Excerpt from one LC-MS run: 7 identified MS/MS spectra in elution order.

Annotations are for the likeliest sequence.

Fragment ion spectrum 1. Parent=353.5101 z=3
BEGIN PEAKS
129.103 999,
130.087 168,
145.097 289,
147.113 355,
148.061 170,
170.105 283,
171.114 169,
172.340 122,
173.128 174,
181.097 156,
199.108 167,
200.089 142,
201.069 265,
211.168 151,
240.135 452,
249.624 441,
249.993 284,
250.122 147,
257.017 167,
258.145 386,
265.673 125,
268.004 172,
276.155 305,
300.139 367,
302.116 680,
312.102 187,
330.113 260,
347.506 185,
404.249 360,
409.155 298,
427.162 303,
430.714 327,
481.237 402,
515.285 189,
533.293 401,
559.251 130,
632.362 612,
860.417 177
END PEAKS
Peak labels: 147.113: y1 +K; 276.155: y2 +E; 404.249: y3 +K; 533.293: y4 +E; 632.362: y5 +V; 860.417: y6 +C[+125.0477]; 430.714: y6^2+; 481.237: y7^2+ +T; 199.108: b2 +PT; 427.162: b3 +C[+125.0477]; 129.103: y1-18; 130.087: y1-17; 258.145: y2-18; 515.285: y4-18; 181.097: b2-18; 409.155: b3-18; 171.114: a2; 347.506: precursor-18^3+; 302.116: int(TC[+125.0477]-28); 312.102: int(TC[+125.0477]-18); 330.113: int(TC[+125.0477])
Proposed peptide: PTC[+125.0477]VEKEK
ID confidence: probable
Competing matches: nothing close
From protein: Exportin-1 (XPO1, O14980); Organism: Homo sapiens; Precursor neutral mass: 1057.508 Da

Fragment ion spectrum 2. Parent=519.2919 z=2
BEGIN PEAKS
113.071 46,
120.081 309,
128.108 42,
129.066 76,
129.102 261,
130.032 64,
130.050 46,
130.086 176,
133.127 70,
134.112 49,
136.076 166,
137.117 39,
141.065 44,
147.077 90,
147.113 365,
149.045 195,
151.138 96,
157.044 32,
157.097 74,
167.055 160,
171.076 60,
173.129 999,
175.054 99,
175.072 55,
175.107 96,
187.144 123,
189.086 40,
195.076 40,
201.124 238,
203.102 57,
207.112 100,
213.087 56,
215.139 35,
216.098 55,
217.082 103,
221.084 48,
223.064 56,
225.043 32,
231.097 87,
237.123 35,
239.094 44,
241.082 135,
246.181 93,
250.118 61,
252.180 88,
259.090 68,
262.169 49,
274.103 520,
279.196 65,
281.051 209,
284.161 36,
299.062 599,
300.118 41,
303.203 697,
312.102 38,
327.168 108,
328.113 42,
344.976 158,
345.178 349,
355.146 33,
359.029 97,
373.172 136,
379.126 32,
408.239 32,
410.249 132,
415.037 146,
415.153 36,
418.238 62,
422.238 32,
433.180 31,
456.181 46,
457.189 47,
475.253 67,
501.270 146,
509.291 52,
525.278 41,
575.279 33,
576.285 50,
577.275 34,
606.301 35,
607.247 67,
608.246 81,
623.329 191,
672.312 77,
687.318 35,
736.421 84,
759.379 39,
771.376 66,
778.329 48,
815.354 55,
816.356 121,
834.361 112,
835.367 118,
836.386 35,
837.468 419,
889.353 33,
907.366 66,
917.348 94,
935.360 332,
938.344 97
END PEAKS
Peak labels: 151.138: y1 +K[Label:2H(4)]; 279.196: y2 +Q; 408.239: y3 +E; 509.291: y4 +T; 623.329: y5 +N; 736.421: y6 +I; 837.468: y7 +T; 201.124: b2 +TV; 133.127: y1-18; 134.112: y1-17; 262.169: y2-17; 606.301: y5-17; 284.161: b3-18; 173.129: a2
Proposed peptide: TVTINTEQK[Label:2H(4)]
ID confidence: confident
Competing matches: nothing close
Formula: C43H72[2H]4N12O17; From protein: Myosin light chain kinase, smooth muscle (MYLK, Q15746); Organism: Homo sapiens; Precursor neutral mass: 1036.569 Da

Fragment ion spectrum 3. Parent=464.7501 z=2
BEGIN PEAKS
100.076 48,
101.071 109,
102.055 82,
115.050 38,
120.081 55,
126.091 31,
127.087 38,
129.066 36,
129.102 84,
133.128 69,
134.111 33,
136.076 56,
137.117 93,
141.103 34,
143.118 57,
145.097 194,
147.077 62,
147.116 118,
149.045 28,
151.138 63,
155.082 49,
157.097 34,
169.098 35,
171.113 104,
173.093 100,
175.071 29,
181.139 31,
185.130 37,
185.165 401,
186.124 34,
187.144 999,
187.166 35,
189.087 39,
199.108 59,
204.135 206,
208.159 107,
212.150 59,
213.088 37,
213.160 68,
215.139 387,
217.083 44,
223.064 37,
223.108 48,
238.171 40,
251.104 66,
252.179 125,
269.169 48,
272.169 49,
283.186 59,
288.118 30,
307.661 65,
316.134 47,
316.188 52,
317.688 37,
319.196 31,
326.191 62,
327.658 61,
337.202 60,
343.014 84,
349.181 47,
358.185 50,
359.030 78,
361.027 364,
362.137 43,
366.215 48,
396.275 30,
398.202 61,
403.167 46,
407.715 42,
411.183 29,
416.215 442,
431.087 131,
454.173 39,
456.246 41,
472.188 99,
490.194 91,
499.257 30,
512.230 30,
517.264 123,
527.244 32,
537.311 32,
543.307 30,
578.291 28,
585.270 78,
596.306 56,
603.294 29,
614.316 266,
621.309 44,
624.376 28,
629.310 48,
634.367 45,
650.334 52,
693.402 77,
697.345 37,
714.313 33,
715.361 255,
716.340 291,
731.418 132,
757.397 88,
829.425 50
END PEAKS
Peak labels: 151.138: y1 +K[Label:2H(4)]; 208.159: y2 +G; 337.202: y3 +E; 629.310: y5 +YE; 716.340: y6 +S; 829.425: y7 +I; 213.160: b2 +VI; 133.128: y1-18; 134.111: y1-17; 319.196: y3-18; 185.165: a2; 102.055: immonium E; 136.076: immonium Y
Proposed peptide: VISYEEGK[Label:2H(4)]
ID confidence: probable
Competing matches: nothing close
Formula: C41H61[2H]4N9O15; From protein: GTP-binding protein Rheb (RHEB, Q15382); Organism: Homo sapiens; Precursor neutral mass: 927.486 Da

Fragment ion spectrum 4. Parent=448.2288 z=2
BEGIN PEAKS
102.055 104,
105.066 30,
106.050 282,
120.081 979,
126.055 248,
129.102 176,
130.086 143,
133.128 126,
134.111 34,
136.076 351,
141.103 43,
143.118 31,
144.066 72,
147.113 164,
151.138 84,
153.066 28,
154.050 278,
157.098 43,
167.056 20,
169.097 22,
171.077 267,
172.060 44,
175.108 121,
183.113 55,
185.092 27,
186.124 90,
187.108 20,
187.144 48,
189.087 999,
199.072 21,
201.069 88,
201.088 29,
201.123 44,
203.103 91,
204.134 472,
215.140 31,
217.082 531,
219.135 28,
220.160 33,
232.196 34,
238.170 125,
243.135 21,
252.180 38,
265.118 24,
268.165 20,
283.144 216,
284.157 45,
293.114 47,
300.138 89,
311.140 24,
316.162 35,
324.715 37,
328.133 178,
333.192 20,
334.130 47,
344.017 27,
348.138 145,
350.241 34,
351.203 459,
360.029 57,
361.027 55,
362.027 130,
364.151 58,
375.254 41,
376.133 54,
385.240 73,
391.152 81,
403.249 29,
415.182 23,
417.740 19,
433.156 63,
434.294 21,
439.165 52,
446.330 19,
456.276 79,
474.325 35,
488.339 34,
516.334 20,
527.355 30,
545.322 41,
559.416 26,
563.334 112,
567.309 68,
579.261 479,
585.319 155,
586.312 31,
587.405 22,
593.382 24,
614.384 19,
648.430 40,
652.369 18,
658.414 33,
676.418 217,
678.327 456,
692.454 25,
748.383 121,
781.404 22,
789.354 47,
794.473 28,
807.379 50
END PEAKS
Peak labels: 151.138: y1 +K[Label:2H(4)]; 238.170: y2 +S; 385.240: y3 +F; 456.276: y4 +A; 585.319: y5 +E; 748.383: y6 +Y; 311.140: b2 +FY; 133.128: y1-18; 134.111: y1-17; 220.160: y2-18; 567.309: y5-18; 284.157: y5-18^2+; 283.144: a2; 364.151: int(YEA); 102.055: immonium E; 120.081: immonium F; 136.076: immonium Y
Proposed peptide: FYEAFSK[Label:2H(4)]
ID confidence: probable
Competing matches: nothing close
Formula: C44H54[2H]4N8O12; From protein: Heat shock protein HSP 90-beta (HSP90AB1, P08238); Organism: Homo sapiens; Precursor neutral mass: 894.443 Da

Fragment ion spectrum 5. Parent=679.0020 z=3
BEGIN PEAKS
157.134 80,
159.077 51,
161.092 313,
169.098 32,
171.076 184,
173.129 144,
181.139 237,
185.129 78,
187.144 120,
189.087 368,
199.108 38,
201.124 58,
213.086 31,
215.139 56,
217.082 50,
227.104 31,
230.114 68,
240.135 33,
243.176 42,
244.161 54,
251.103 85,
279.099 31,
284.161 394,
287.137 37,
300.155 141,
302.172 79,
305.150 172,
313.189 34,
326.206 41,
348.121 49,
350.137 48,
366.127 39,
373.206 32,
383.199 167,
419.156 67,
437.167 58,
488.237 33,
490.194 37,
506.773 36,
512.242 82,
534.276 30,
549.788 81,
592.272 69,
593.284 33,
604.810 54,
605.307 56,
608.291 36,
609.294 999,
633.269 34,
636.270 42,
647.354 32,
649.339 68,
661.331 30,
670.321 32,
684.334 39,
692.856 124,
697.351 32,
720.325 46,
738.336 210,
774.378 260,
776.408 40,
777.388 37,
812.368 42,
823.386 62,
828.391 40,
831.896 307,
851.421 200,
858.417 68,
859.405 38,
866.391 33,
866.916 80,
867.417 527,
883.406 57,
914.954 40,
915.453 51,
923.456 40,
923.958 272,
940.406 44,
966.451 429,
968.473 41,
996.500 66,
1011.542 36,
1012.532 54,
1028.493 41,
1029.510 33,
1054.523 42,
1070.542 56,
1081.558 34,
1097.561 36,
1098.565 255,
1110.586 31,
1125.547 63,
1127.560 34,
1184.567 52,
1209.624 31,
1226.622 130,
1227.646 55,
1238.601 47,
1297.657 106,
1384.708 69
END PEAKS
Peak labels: 181.139: y1 +R[Label:13C(6)]; 383.199: y3 +SD; 512.242: y4 +E; 609.294: y5 +P; 305.150: y5^2+; 851.421: y7 +LE; 966.451: y8 +D; 1098.565: y9 +K[Label:2H(4)]; 549.788: y9^2+; 1226.622: y10 +Q; 1384.708: y12 +SA; 692.856: y12^2+; 774.378: y13^2+ +Y; 831.896: y14^2+ +D; 867.417: y15^2+ +A; 923.958: y16^2+ +L; 189.087: b2 +ST; 302.172: b3 +L; 373.206: b4 +A; 488.237: b5 +D; 738.336: b7 +YS; 1184.567: b11; 1297.657: b12 +L; 649.339: b12^2+; 592.272: y5-17; 604.810: y10-18^2+; 605.307: y10-17^2+; 684.334: y12-17^2+; 823.386: y14-17^2+; 858.417: y15-18^2+; 914.954: y16-18^2+; 915.453: y16-17^2+; 171.076: b2-18; 284.161: b3-18; 720.325: b7-18; 161.092: a2; 157.134: int(LA-28); 159.077: int(SA); 185.129: int(LA); 187.144: int(TL-28); 199.108: int(EP-28); 215.139: int(TL); 217.082: int(ES); 227.104: int(EP); 251.103: int(YS); 279.099: int(DY); 287.137: int(SAQ); 300.155: int(LAD); 348.121: int(DYS-18); 350.137: int(ADY); 366.127: int(DYS); 437.167: int(ADYS)
Proposed peptide: STLADYSAQK[Label:2H(4)]DLEPESDR[Label:13C(6)]
ID confidence: confident
Competing matches: nothing close
Formula: C78[13C]6H129[2H]4N23O35; From protein: Apoptotic chromatin condensation inducer in the nucleus (ACIN1, Q9UKV3); Organism: Homo sapiens; Precursor neutral mass: 2033.984 Da

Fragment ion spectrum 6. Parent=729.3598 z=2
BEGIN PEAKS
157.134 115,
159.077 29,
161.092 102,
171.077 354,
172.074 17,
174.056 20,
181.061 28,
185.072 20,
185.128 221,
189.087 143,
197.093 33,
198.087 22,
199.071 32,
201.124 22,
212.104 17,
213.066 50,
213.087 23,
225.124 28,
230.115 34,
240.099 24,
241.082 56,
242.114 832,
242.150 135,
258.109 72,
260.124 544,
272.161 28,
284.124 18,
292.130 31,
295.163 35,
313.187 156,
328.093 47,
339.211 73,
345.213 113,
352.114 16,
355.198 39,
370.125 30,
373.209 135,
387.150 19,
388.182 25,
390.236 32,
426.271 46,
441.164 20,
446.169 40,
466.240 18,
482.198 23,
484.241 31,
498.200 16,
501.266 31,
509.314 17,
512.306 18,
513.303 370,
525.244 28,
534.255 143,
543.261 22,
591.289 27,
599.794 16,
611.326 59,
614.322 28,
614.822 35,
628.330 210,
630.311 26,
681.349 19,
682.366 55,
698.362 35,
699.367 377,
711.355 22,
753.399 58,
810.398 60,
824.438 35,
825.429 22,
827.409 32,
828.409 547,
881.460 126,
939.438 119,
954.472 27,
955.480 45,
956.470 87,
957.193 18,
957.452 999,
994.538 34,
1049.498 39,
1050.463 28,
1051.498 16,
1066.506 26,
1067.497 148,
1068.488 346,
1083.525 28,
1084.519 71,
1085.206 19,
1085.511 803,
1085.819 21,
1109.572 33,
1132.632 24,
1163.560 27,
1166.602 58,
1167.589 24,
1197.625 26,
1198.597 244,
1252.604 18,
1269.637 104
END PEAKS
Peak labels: 185.128: y1 +R[Label:13C(6)15N(4)]; 313.187: y2 +Q; 426.271: y3 +I; 513.303: y4 +S; 628.330: y5 +D; 699.367: y6 +A; 828.409: y7 +E; 957.452: y8 +E; 1085.511: y9 +Q; 543.261: y9^2+; 1198.597: y10 +L; 1269.637: y11 +A; 189.087: b2 +TS; 260.124: b3 +A; 373.209: b4 +L; 501.266: b5 +Q; 630.311: b6 +E; 810.398: y7-18; 939.438: y8-18; 1067.497: y9-18; 1068.488: y9-17; 534.255: y9-18^2+; 591.289: y10-17^2+; 1252.604: y11-17; 171.077: b2-18; 242.114: b3-18; 355.198: b4-18; 484.241: b5-17; 161.092: a2; 345.213: a4; 159.077: int(SA); 201.124: int(SI); 230.115: int(QE-28); 240.099: int(QE-18); 242.150: int(LQ); 258.109: int(QE); 272.161: int(SAL); 387.150: int(QEE)
Proposed peptide: TSALQEEADSIQR[Label:13C(6)15N(4)]
ID confidence: confident
Competing matches: nothing close
Formula: C52[13C]6H98N14[15N]4O25; From protein: Nesprin-2 (SYNE2, Q8WXH0); Organism: Homo sapiens; Precursor neutral mass: 1456.705 Da

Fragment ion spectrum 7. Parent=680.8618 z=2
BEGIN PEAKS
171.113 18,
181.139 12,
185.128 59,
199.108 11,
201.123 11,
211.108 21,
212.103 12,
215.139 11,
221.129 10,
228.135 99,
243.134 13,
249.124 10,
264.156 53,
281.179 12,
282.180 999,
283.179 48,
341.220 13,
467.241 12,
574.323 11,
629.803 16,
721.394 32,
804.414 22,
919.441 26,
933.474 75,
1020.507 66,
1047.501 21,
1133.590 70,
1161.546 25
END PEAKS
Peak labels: 181.139: y1 +R[Label:13C(6)]; 721.394: y7; 933.474: y9 +PD; 467.241: y9^2+; 1020.507: y10 +S; 1133.590: y11 +I; 228.135: b2 +VQ; 341.220: b3 +I; 211.108: b2-17
Proposed peptide: VQISPDSGGLPER[Label:13C(6)]
ID confidence: probable
Competing matches: nothing close
Formula: C51[13C]6H95N17O21; From protein: Far upstream element-binding protein 2 (KHSRP, Q92945); Organism: Homo sapiens; Precursor neutral mass: 1359.709 Da

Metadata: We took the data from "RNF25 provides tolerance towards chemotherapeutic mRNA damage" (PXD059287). The sample was prepared from Homo sapiens. Sample conditions: strain: HAP1; material: cells; dose: 5 µM; time: 4 hours; extract: diGly (ubiquitin remnant) peptide enrichment. The digestion used trypsin. The fragmentation method was HCD, and the measurements were made on Q Exactive Plus.